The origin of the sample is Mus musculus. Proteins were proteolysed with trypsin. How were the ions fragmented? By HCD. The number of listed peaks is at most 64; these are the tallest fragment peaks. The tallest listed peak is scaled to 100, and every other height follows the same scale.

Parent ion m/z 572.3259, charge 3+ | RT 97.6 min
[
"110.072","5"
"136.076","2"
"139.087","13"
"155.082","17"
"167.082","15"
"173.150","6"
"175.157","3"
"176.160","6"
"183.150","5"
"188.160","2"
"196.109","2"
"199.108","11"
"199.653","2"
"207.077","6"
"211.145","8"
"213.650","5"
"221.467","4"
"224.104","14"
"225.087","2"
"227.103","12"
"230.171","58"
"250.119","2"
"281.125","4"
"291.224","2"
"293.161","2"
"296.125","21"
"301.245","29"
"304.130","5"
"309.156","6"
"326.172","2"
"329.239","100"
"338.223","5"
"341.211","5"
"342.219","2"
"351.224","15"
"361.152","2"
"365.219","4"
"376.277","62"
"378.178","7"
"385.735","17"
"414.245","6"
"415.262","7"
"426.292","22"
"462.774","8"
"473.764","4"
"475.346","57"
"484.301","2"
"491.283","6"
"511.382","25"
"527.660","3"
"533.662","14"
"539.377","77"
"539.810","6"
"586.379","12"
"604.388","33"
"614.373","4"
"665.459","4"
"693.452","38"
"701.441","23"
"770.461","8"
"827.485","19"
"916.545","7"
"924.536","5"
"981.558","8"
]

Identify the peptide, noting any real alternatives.
[+229.1629]-VPLPGPGS[+79.9663]PEVK[+229.1629]
Estimated probability: 0.99

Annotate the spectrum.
{"155.082": "internal PG", "183.150": "internal PL-CO", "199.108": "internal PE-CO", "211.145": "internal PL", "227.103": "internal PE", "230.171": "tag ion", "301.245": "a1", "309.156": "internal PGPG", "326.172": "internal PEV", "329.239": "b1", "342.219": "y4-H2O++", "351.224": "y4++", "365.219": "internal PLPG", "376.277": "y1", "385.735": "y5-H3PO4++", "414.245": "y6-H3PO4++", "426.292": "b2", "462.774": "y7-H3PO4++", "475.346": "y2", "491.283": "y8-H3PO4++", "511.382": "a3", "539.377": "b3", "539.810": "y9-H3PO4++", "586.379": "y3-H2O", "604.388": "y3", "665.459": "a5", "693.452": "b5", "701.441": "y4", "770.461": "y5-H3PO4", "827.485": "y6-H3PO4", "916.545": "b8-H3PO4", "924.536": "y7-H3PO4", "981.558": "y8-H3PO4"}

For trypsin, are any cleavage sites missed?
None.

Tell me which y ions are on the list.
y1, y2, y3 and y4.